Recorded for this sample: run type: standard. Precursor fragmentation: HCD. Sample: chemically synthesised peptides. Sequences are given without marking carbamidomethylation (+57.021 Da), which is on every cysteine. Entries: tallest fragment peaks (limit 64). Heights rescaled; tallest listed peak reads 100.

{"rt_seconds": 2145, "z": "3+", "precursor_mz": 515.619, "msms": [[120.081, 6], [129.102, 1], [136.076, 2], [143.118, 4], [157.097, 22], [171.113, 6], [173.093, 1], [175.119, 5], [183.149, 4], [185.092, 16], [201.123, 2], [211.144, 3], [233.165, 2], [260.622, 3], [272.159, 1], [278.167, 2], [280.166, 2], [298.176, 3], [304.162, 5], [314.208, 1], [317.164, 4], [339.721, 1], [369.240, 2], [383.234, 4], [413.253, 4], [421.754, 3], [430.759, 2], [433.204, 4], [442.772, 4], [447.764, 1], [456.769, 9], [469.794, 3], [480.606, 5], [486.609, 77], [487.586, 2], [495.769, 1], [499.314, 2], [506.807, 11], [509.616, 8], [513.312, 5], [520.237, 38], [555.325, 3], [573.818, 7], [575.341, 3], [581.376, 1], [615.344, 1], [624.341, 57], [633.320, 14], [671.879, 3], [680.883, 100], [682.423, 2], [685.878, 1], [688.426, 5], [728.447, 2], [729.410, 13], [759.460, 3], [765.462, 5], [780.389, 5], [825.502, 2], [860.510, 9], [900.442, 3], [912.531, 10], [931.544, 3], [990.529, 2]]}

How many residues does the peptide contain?
The peptide is 13 residues long.

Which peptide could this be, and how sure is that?
SPLTRPLFISEER (confidence 99%)

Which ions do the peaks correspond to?
120.081 = imm(F); 157.097 = a2+; 175.119 = y1+; 183.149 = internal PL-CO; 185.092 = b2+; 201.123 = internal IS; 211.144 = internal PL; 260.622 = y4++; 278.167 = b5++; 280.166 = b3-H2O+; 298.176 = b3+; 304.162 = y2+; 317.164 = y5++; 383.234 = b7++; 433.204 = y3+; 447.764 = b8-H2O++; 456.769 = b8++; 486.609 = y12+++; 495.769 = y8++; 509.616 = p-H2O+++; 513.312 = b9++; 520.237 = y4+; 555.325 = b5+; 573.818 = y9++; 624.341 = y10++; 633.320 = y5+; 671.879 = y11-H2O++; 680.883 = y11++; 729.410 = y12++; 765.462 = b7+; 780.389 = y6+; 912.531 = b8+; 990.529 = y8+